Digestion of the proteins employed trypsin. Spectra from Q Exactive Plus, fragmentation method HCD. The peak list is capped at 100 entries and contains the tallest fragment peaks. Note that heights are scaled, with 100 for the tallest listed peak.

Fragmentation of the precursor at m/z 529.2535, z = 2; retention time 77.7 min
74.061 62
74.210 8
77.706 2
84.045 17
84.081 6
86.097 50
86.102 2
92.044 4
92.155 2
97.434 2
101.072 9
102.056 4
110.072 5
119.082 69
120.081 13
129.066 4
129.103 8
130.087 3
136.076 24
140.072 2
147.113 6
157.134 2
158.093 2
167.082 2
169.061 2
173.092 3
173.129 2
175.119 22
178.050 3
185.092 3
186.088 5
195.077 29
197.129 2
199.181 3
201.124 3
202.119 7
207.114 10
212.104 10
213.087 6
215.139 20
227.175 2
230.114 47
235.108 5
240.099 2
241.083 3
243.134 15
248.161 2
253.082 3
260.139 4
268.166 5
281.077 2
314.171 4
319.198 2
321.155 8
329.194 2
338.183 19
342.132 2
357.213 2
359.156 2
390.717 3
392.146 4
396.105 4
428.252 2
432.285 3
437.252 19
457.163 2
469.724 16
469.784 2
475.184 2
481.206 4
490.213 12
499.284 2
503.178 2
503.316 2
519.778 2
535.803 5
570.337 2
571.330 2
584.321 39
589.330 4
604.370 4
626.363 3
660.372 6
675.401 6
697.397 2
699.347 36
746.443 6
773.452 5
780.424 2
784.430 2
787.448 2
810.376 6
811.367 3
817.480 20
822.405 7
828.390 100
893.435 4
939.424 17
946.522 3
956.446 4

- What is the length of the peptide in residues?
  8 residues long.

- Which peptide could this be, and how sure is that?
  TQEDFVYR (confidence 99%)

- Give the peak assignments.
  175.119 [y1] | 338.183 [y2] | 437.252 [y3] | 584.321 [y4] | 699.347 [y5] | 828.390 [y6] | 956.446 [y7] | 230.114 [b2] | 359.156 [b3] | 158.093 [y1-NH3] | 321.155 [y2-NH3] | 810.376 [y6-H2O] | 811.367 [y6-NH3] | 939.424 [y7-NH3] | 469.724 [y7-H2O^2+] | 212.104 [b2-H2O] | 213.087 [b2-NH3] | 342.132 [b3-NH3] | 74.061 [a1] | 202.119 [a2] | 392.146 [internal-EDF] | 84.045 [Imm-E-H2O] | 101.072 [Imm-Q] | 102.056 [Imm-E] | 120.081 [Imm-F] | 136.076 [Imm-Y]